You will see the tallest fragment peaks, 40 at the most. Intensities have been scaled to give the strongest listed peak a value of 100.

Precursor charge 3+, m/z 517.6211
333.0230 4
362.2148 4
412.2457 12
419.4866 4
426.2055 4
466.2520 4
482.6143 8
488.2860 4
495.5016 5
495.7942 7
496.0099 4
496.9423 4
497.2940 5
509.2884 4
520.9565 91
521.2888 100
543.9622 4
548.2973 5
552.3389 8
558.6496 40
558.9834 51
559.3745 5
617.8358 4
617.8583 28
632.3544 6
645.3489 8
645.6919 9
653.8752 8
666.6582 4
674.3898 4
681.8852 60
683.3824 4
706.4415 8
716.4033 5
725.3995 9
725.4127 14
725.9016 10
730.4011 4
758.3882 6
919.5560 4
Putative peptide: TSGAMLANVFQRKK - near certain
Bonds covered: 8 of 13
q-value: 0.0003
Protein: RAB11-binding protein RELCH (Relch, Q148V7)
Organism: Mus musculus
Observed mass: 1549.841 Da
Peak assignments: 681.8852 is y12^2, 617.8583 is y10^2, 725.9016 is y13^2 13C, 725.3995 is y13^2, 552.3389 is y9^2, 706.4415 is y5, 495.7942 is y8^2, 716.4033 is y13-H2O^2, 559.3745 is y4, 919.5560 is y7

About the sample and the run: The sample was taken from Mus musculus. The sample: material: hippocampus; extract: endogenous peptide extract. Was there a digestion step? No, the peptides were measured without protease treatment. Tandem mass spectra were obtained on timsTOF HT.